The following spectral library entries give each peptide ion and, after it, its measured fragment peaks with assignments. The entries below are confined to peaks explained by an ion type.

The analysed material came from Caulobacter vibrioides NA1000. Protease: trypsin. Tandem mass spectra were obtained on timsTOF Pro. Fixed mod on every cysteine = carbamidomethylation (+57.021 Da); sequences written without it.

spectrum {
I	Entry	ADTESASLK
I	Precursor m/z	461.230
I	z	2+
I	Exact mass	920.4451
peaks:
505.296(1000) y5
735.388(775) y7
634.342(502) y6
850.412(456) y8
417.204(202) y8-NH3²⁺
616.327(174) y6-H2O
832.411(165) y8-H2O
347.229(155) y3
717.383(123) y7-H2O
452.219(80) precursor-H2O²⁺
644.261(63) b7-H2O
757.345(57) b8-H2O
486.181(55) b5-H2O
}
Confidence: 0.99

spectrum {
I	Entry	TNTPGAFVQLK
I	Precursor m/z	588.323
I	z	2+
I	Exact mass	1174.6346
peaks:
859.504(1000) y8
942.539(280) y9-H2O
762.449(226) y7
960.556(146) y9
317.141(75) b3
579.327(72) precursor-H2O²⁺
788.408(71) b8
528.799(67) y10-H2O²⁺
480.778(58) y9²⁺
388.256(40) y3
327.168(26) internal TPGA
705.428(25) y6
289.147(24) a3
242.150(22) internal QL
600.317(21) internal PGAFVQ
371.228(20) y3-NH3
370.171(20) internal NTPG
634.389(19) y5
529.292(18) y10-NH3²⁺
}
Confidence: 0.99